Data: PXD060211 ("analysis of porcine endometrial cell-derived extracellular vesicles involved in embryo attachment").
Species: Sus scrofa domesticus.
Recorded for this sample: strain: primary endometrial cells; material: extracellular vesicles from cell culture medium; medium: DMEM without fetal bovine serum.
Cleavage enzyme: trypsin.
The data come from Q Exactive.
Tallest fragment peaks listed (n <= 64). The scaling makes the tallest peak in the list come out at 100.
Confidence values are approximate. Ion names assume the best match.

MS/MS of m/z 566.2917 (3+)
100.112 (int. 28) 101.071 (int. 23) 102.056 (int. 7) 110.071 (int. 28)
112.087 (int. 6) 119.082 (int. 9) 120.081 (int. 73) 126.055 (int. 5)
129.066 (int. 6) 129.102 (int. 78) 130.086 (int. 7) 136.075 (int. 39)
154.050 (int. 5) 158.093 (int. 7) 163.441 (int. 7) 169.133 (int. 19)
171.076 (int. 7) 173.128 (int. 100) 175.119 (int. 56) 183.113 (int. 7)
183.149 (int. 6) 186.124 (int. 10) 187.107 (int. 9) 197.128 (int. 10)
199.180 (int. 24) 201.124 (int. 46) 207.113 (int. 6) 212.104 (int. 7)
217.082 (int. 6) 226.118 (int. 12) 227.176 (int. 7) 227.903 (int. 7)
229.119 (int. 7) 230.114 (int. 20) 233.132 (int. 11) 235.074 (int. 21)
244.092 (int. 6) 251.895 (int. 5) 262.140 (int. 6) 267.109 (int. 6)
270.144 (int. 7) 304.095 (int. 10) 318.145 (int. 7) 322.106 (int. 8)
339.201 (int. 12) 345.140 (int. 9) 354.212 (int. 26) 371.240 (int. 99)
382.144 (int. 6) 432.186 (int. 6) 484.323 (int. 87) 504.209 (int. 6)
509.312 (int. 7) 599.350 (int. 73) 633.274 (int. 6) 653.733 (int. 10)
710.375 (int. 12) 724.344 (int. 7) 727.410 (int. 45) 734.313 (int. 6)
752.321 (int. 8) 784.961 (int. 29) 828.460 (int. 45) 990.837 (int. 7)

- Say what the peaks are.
  101.071 is imm(Q) | 112.087 is imm(R-NH3) | 120.081 is imm(F) | 158.093 is y1-NH3 | 169.133 is int PV-CO | 173.128 is a2 | 175.119 is y1 | 183.113 is b2-H2O | 186.124 is y3(2+) | 197.128 is int PV | 201.124 is b2 | 212.104 is int TQ-H2O | 229.119 is int DI | 230.114 is int TQ | 235.074 is int SM(+15.99) | 244.092 is int QD | 270.144 is b3-H2O | 304.095 is int SM(+15.99)S-H2O | 322.106 is int SM(+15.99)S | 345.140 is int TQD | 354.212 is y3-NH3 | 371.240 is y3 | 382.144 is int M(+15.99)SF | 484.323 is y4 | 504.209 is b5-H2O | 599.350 is y5 | 727.410 is y6 | 752.321 is b7-H2O | 828.460 is y7

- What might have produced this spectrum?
  SLSM(+15.99)SFTVTQDIPVR, 99%